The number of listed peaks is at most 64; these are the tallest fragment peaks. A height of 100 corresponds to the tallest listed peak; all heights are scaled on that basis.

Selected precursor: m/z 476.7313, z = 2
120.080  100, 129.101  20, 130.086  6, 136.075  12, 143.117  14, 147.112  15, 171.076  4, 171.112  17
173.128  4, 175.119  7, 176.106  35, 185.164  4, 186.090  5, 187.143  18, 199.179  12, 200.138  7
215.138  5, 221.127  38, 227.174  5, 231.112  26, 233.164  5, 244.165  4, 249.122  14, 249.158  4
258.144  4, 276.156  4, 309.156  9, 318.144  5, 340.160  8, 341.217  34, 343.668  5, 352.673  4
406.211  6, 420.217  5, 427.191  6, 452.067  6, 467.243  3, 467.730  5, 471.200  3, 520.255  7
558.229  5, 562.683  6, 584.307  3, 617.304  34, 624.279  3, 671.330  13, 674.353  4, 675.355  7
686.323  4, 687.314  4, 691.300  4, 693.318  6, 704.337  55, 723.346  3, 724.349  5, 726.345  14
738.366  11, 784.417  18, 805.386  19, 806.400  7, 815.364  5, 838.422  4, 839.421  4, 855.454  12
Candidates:
#1 FTSPNQMK - almost certain, 99%
Modifications: none
Calculated monoisotopic mass: 951.4484 Da
Precursor mass error: -0.4 ppm
Bonds covered: 6 of 7
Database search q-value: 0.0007
Measured neutral mass: 951.448 Da
Order not fixed by the main ion series: Q6-M7
Marked peaks: [(147.112, "y1"), (406.211, "y3"), (520.255, "y4"), (617.304, "y5"), (309.156, "y5²⁺"), (704.337, "y6"), (352.673, "y6²⁺"), (805.386, "y7"), (249.122, "b2"), (129.101, "y1-H2O"), (130.086, "y1-NH3"), (686.323, "y6-H2O"), (687.314, "y6-NH3"), (343.668, "y6-H2O²⁺"), (231.112, "b2-H2O"), (318.144, "b3-H2O"), (221.127, "a2"), (467.730, "parent-H2O²⁺"), (340.160, "int. PNQ"), (427.191, "int. SPNQ"), (471.200, "int. PNQM"), (120.080, "Imm-F")]

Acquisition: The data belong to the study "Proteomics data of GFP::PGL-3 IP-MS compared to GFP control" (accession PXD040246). Sample species: Caenorhabditis elegans. Sample details: material: embryos; treatment: heat stress (26 °C); extract: GFP-Trap immunoprecipitation. The digesting enzyme was trypsin. Instrument and fragmentation method: Orbitrap Exploris 480, HCD.